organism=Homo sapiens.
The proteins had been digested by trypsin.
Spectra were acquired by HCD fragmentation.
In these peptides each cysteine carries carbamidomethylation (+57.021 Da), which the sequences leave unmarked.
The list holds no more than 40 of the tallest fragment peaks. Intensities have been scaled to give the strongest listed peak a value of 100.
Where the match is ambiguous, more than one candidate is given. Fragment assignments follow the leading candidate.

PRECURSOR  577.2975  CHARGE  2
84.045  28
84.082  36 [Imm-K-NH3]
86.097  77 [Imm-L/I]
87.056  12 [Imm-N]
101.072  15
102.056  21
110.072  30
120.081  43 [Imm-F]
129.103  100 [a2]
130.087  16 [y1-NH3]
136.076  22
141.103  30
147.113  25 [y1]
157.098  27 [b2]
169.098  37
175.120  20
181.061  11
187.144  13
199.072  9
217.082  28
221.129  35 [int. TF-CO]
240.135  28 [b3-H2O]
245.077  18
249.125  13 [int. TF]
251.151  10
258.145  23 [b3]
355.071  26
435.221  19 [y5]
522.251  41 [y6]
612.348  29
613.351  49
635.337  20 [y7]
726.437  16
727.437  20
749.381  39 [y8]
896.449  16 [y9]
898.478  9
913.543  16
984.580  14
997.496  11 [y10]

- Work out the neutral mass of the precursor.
  A neutral mass of 1152.580 Da follows from (m/z − 1.00728) × 2.

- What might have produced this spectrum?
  {"GVTFNLSGGSSK": "secure"}

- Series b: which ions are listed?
  b2 and b3.

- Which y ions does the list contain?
  y1, y5, y6, y7, y8, y9 and y10.

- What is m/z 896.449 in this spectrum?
  The ion at m/z 896.449 is y9, corresponding to the last 9 residues (FNLSGGSSK), charge 1+.

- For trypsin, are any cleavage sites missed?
  Zero.